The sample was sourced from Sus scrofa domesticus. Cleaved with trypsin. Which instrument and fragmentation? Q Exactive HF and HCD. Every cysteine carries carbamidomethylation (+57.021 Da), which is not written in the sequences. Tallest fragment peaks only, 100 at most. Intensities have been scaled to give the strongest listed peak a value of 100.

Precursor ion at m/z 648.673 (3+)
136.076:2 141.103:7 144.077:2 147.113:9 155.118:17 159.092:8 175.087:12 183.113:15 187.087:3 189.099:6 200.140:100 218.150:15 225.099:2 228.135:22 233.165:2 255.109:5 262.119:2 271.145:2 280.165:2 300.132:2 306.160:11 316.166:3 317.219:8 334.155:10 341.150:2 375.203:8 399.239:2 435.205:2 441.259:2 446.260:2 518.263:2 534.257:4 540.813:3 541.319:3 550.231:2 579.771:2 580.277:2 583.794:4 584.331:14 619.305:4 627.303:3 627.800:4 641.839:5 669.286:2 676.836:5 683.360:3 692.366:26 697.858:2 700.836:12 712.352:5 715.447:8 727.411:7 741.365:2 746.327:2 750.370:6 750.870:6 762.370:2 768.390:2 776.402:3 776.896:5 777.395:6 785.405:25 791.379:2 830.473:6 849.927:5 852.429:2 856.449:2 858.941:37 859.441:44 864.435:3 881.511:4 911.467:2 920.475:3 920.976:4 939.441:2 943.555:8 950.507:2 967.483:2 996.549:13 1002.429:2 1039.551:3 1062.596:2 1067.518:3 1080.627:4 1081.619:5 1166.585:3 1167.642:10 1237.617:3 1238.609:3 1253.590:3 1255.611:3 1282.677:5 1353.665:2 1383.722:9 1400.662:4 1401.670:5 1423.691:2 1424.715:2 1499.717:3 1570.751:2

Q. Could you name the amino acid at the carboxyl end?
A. Lysine, i.e. K.

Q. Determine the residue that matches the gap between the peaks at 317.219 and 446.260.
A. Observed 129.041, residue mass 129.043, matched to glutamate (E).

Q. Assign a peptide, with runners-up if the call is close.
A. NIFWTDSHLDRIEVAK, probability 99%

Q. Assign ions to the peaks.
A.
147.113  y1
159.092  Imm-W
200.140  a2
218.150  y2
225.099  int. SH
228.135  b2
306.160  int. FW-CO
317.219  y3
334.155  int. FW
375.203  b3
435.205  int. FWT
446.260  y4
540.813  y9^2
541.319  y9^2 M+1
550.231  int. FWTD
584.331  y10^2
641.839  y11^2
683.360  y12-H2O^2
692.366  y12^2
715.447  y6
741.365  b12-NH3^2
776.402  y13-H2O^2
776.896  y13-NH3^2
777.395  y13-NH3^2 M+1
785.405  y13^2
830.473  y7
849.927  y14-H2O^2
858.941  y14^2
859.441  y14^2 M+1
943.555  y8
1080.627  y9
1167.642  y10
1282.677  y11
1383.722  y12

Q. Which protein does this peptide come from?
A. Nidogen-1 (NID1, F1RGY5), residues 1028 to 1043 (not unique: other genes encoding it, 33).

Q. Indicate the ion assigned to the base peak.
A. Peak m/z 200.140 -> a2: the first 2 residues (NI), charge 1+, minus CO.

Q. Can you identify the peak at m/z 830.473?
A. The peak at m/z 830.473 comes from y7, that is, the last 7 residues (DRIEVAK), charge 1+.

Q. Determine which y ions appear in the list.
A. y1, y2, y3, y4, y6, y7, y8, y9, y10, y11, y12, y13 and y14.